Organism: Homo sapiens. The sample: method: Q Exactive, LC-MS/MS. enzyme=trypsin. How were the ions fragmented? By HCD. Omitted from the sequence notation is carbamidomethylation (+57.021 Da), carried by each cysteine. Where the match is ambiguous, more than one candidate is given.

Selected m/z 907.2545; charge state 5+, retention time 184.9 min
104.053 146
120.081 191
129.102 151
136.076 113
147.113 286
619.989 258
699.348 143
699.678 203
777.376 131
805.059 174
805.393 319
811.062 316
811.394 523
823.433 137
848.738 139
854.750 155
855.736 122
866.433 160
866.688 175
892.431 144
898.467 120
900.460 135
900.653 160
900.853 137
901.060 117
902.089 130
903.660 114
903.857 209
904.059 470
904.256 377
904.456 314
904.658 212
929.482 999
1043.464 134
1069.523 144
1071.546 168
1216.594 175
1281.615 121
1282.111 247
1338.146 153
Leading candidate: EQGLRDIASTPHELYRNDYATMLPDSTEIDQDTINRIIK
Posterior probability: 60%
Ions assigned: 104.053 is M immonium | 129.102 is y1-H2O | 136.076 is Y immonium | 147.113 is y1 | 619.989 is y16+++ | 699.348 is b6 | 777.376 is b20+++ | 811.062 is b21+++ | 811.394 is b21+++ M+1 | 823.433 is y14++ | 854.750 is b22+++ | 866.433 is b8-NH3 | 892.431 is b23+++ | 903.660 is precursor-H2O^5 | 903.857 is precursor-NH3^5 | 904.059 is precursor-NH3^5 M+1 | 904.256 is precursor-NH3^5 M+2 | 904.456 is precursor-NH3^5 M+3 | 929.482 is y16++ | 1071.546 is b10 | 1281.615 is b22++ | 1282.111 is b22++ M+1 | 1338.146 is b23++